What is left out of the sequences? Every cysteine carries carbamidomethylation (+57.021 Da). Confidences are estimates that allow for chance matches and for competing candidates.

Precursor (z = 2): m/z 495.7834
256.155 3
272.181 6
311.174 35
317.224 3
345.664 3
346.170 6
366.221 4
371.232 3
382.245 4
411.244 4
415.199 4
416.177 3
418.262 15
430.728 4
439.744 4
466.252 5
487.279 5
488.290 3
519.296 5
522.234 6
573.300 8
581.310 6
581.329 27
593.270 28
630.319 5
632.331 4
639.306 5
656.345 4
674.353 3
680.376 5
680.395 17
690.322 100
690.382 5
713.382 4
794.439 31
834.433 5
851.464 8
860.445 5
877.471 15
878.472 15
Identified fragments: {"311.174": "b3", "317.224": "y3", "418.262": "y4", "487.279": "parent-NH3^2", "573.300": "b5", "581.329": "y5", "656.345": "b6-H2O", "674.353": "b6", "680.395": "y6", "794.439": "y7", "834.433": "y8-NH3", "851.464": "y8"}
Peptide candidates:
* (+26.02)-LGNVYTIGK (confidence 90%)
Modified residues: an acetaldehyde adduct on the N-terminus; Calculated mass: 989.5546 Da; Intensity explained: 38%; Backbone bonds with an ion: 6 of 8; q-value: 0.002; Precursor neutral mass: 989.552 Da; Residues the ladder does not order: I7-K9

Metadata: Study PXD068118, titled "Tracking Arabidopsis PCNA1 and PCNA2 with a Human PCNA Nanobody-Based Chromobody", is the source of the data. Sample origin: Arabidopsis thaliana. Peptides were produced with trypsin as the protease. Data acquired on timsTOF Pro 2.